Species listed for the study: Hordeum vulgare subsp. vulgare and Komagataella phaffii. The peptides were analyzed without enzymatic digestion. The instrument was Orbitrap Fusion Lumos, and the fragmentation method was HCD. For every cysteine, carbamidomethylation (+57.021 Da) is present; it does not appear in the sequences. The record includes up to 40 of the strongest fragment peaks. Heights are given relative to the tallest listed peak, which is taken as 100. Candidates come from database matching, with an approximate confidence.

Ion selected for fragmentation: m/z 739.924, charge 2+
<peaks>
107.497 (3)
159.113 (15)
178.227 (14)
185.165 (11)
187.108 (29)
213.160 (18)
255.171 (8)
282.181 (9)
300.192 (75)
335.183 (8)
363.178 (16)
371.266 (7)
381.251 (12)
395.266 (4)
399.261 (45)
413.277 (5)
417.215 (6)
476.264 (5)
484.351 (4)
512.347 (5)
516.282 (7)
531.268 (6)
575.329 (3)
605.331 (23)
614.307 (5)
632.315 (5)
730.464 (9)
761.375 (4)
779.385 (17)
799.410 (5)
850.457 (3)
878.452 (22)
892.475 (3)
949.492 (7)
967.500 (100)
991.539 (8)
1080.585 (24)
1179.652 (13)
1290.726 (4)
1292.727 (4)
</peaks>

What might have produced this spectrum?
SVIVLPAGHPATFVA
P(correct): 99%

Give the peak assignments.
a2 = 159.113, int(VI-CO) = 185.165, b2 = 187.108, int(VI) = 213.160, b3-H2O = 282.181, b3 = 300.192, int(PAGH) = 363.178, a4 = 371.266, b4-H2O = 381.251, b4 = 399.261, int(PATF) = 417.215, a5 = 484.351, b5 = 512.347, int(PATFV) = 516.282, int(PAGHPA) = 531.268, y6 = 605.331, y8 = 799.410, y10-H2O = 949.492, y10 = 967.500, y11 = 1080.585, y12 = 1179.652, b13 = 1290.726, y13 = 1292.727

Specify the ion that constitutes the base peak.
The ion y10 accounts for m/z 967.500: the last 10 residues (PAGHPATFVA), charge 1+.